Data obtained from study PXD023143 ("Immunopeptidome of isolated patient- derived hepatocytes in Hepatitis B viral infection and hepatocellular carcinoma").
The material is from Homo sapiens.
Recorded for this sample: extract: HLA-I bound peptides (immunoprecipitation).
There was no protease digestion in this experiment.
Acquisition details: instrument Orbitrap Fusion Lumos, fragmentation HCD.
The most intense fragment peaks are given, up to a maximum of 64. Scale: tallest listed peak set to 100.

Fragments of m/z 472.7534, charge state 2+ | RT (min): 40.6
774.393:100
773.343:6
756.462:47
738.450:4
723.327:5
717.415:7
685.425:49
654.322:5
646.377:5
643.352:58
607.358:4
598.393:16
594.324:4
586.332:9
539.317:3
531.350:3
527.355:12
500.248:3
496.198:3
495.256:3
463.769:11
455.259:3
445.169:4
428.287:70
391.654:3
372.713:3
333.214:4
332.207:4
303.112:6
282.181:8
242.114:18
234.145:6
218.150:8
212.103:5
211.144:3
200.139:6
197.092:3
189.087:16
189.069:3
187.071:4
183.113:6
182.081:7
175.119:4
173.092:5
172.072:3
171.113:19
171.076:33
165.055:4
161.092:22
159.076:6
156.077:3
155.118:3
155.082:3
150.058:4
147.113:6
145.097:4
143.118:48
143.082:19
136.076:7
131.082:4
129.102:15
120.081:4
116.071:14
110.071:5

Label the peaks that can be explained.
y1 175.119
y5 586.332
y6 643.352
y7 774.393
b2 171.113
y4-NH3 455.259
a2 143.118
int(MGN) 303.112

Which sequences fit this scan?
{"AVMGNPVTR": "almost certain, 99%"}
Probable co-eluting peptide: STASAVPLAK, 2+, precursor 472.77. Ions: y1 147.113, b2 189.087, y2 218.150, y4 428.287, y5 527.355, y6 598.393, y7 685.425, y8 756.462